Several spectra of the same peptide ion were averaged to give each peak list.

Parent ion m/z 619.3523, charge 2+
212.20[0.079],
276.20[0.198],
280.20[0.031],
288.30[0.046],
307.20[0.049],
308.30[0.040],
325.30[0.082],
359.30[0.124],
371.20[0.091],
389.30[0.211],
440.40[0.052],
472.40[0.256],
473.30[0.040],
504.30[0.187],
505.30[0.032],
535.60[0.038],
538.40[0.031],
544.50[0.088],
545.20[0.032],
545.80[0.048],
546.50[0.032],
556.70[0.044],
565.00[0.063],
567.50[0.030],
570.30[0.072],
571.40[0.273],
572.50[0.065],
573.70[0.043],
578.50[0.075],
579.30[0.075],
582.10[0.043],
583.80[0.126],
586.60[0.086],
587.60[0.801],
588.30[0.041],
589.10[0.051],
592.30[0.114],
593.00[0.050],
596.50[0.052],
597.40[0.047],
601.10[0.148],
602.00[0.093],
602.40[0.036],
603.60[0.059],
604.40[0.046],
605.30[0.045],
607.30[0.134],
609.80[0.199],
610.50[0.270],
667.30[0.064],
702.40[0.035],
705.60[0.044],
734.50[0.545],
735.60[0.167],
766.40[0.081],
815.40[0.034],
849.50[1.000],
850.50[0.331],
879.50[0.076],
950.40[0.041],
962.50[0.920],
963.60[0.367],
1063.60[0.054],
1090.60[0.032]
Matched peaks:
ion	m/z
y2 +LR	288.30
y3 +A	359.30
y4 +L	472.40
y5 +V	571.40
y6 +Y	734.50
y7 +D	849.50
y8 +L	962.50
b2 +M[Oxidation]K	276.20
b3 +L	389.30
b4 +D	504.30
b5 +Y	667.30
b6 +V	766.40
b7 +L	879.50
b8 +A	950.40
b9 +L	1063.60
b3-18	371.20
precursor-18^2	610.50
y4 iso1	473.30
b4 iso1	505.30
y5 iso1	572.50
y6 iso1	735.60
y7 iso1	850.50
y8 iso1	963.60
Peptide candidates:
1) M[Oxidation]KLDYVLALR (99%)
Modified residues: oxidation on M1
Elemental formula: C56H96N14O15S
Stretches of unproven order: M1-K2

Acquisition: Origin (species): Schizosaccharomyces pombe. MS2 fragmentation method: CID. Fragment masses are of low resolution, good to about 0.5 m/z.